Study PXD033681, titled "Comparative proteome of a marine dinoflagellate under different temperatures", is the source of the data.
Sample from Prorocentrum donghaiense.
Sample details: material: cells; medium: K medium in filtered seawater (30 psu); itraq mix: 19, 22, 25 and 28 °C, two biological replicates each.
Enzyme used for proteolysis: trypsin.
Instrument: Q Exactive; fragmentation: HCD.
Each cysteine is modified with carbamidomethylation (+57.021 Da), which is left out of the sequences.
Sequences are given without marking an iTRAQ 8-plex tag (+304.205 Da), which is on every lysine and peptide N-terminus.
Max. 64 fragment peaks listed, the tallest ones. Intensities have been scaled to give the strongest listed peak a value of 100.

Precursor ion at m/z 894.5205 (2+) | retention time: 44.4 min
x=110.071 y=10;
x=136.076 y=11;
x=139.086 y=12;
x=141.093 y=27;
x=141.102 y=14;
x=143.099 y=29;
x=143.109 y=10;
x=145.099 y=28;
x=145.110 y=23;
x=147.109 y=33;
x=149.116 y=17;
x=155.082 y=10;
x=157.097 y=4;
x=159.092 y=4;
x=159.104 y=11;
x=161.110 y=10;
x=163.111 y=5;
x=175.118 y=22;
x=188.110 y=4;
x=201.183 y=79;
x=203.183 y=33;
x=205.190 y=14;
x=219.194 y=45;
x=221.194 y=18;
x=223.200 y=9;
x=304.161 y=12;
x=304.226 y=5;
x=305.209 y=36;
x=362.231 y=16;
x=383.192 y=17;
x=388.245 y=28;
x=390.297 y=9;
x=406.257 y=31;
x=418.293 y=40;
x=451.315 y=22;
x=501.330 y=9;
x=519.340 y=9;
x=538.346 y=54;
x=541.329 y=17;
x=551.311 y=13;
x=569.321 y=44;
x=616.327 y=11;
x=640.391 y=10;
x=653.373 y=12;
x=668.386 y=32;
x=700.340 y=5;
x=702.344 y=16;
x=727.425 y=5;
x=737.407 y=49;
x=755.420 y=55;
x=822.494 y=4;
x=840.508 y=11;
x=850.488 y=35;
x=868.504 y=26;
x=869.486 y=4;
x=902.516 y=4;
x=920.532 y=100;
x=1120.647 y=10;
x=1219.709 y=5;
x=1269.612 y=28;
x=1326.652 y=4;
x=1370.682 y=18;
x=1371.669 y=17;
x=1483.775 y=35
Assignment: TYVSIPGLDSK [0.99]
Elemental formula: C67[13C]14H134N18[15N]2O24; Theoretical neutral mass: 1787.0290 Da; Precursor error: -1.4 ppm; Matched intensity: 45%; Bonds covered: 8 of 10; From protein: valine--tRNA ligase (PCOR1329_LOCUS55337, A0ABN9V7H4); Position in protein: 298-308; Measured neutral mass: 1787.026 Da
Fragment matches:
x=110.071 y=10 (?);
x=136.076 y=11 (imm Y);
x=139.086 y=12 (?);
x=141.093 y=27 (?);
x=141.102 y=14 (?);
x=143.099 y=29 (?);
x=143.109 y=10 (?);
x=145.099 y=28 (?);
x=145.110 y=23 (?);
x=147.109 y=33 (?);
x=149.116 y=17 (?);
x=155.082 y=10 (?);
x=157.097 y=4 (?);
x=159.092 y=4 (?);
x=159.104 y=11 (?);
x=161.110 y=10 (?);
x=163.111 y=5 (?);
x=175.118 y=22 (?);
x=188.110 y=4 (?);
x=201.183 y=79 (?);
x=203.183 y=33 (?);
x=205.190 y=14 (?);
x=219.194 y=45 (?);
x=221.194 y=18 (?);
x=223.200 y=9 (?);
x=304.161 y=12 (?);
x=304.226 y=5 (?);
x=305.209 y=36 (whole tag);
x=362.231 y=16 (?);
x=383.192 y=17 (int(PGLD));
x=388.245 y=28 (?);
x=390.297 y=9 (?);
x=406.257 y=31 (b1);
x=418.293 y=40 (?);
x=451.315 y=22 (y1);
x=501.330 y=9 (?);
x=519.340 y=9 (?);
x=538.346 y=54 (y2);
x=541.329 y=17 (a2);
x=551.311 y=13 (b2-H2O);
x=569.321 y=44 (b2);
x=616.327 y=11 (?);
x=640.391 y=10 (a3);
x=653.373 y=12 (y3);
x=668.386 y=32 (b3);
x=700.340 y=5 (?);
x=702.344 y=16 (?);
x=727.425 y=5 (a4);
x=737.407 y=49 (b4-H2O);
x=755.420 y=55 (b4);
x=822.494 y=4 (?);
x=840.508 y=11 (a5);
x=850.488 y=35 (b5-H2O);
x=868.504 y=26 (b5);
x=869.486 y=4 (?);
x=902.516 y=4 (y6-H2O);
x=920.532 y=100 (y6);
x=1120.647 y=10 (y8);
x=1219.709 y=5 (y9);
x=1269.612 y=28 (?);
x=1326.652 y=4 (?);
x=1370.682 y=18 (?);
x=1371.669 y=17 (?);
x=1483.775 y=35 (?)